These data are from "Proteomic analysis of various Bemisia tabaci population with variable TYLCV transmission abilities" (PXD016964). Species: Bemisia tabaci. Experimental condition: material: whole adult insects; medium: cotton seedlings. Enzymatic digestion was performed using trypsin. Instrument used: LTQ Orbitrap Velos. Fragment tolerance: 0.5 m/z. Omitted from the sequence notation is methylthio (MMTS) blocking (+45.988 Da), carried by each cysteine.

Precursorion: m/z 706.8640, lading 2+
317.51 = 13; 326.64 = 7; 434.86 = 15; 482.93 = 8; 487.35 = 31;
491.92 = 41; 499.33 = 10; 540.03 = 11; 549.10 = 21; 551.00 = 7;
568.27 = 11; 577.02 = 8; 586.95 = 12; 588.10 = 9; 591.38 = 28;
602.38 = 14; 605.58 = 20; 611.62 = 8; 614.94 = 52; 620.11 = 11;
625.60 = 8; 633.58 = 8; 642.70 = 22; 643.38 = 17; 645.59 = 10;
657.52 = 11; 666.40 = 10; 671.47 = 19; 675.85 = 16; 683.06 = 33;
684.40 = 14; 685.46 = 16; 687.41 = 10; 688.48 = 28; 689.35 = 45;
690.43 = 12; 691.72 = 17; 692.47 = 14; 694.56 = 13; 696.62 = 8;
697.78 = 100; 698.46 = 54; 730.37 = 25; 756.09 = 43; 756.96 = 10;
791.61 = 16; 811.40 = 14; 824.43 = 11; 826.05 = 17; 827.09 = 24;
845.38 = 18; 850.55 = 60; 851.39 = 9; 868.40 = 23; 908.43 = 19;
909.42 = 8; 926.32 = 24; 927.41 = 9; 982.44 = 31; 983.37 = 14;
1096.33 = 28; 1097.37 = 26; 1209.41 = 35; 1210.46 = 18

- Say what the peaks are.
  {"y5": 487.35, "y9++": 491.92, "b5-NH3": 551.00, "b5": 568.27, "y6": 602.38, "y11++": 614.94, "b12++": 633.58, "y12++": 671.47, "b6": 683.06, "precursor-H2O++": 697.78, "y7": 730.37, "b7": 811.40, "y8": 845.38, "b8": 926.32, "b8 M+1": 927.41, "y9": 982.44, "b10": 1096.33, "b11": 1209.41, "b11 M+1": 1210.46}

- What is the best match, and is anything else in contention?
  ALMDHDKDGIIGK, probability 99%

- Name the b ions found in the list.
  b5, b6, b7, b8, b10, b11 and b12.